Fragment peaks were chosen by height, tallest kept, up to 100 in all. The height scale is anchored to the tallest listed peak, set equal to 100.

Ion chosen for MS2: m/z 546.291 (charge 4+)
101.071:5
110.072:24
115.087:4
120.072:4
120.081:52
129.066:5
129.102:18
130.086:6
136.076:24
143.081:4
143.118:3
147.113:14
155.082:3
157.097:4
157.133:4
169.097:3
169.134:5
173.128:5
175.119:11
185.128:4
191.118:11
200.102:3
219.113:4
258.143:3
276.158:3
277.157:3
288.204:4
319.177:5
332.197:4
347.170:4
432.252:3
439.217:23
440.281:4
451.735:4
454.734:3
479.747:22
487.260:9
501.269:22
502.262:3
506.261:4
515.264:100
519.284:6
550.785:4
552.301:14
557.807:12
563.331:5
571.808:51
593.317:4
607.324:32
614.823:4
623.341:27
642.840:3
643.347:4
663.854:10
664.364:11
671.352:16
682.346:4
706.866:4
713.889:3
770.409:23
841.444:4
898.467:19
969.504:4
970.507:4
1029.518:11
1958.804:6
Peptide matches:
1. HKQHLGEAGALAAGAFALYEK - 99%
Mods: none | Formula: C99H152N28O28 | Monoisotopic mass: 2181.1331 Da | Explained intensity: 78% | Bond coverage: 12 of 20 | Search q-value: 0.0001 | Observed mass: 2181.135 Da
Ions assigned: 147.113 y1 | 276.158 y2 | 439.217 y3 | 552.301 y4 | 623.341 y5 | 770.409 y6 | 841.444 y7 | 898.467 y8 | 969.504 y9 | 479.747 b9++ | 1029.518 b10 | 515.264 b10++ | 571.808 b11++ | 607.324 b12++ | 642.840 b13++ | 671.352 b14++ | 706.866 b15++ | 129.102 y1-H2O | 130.086 y1-NH3 | 258.143 y2-H2O | 506.261 b10-H2O++ | 115.087 internal AA-CO | 129.066 internal AG | 143.081 internal AA | 157.133 internal AL-CO | 185.128 internal AL | 191.118 internal AF-CO | 200.102 internal AGA | 219.113 internal AF | 277.157 internal LY | 332.197 internal FAL | 347.170 internal AGAF | 101.071 immonium Q | 110.072 immonium H | 120.081 immonium F | 136.076 immonium Y | 643.347 b13++ M+1 | 970.507 y9 M+1

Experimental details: Proteolysis: trypsin. MS/MS acquired on Q Exactive.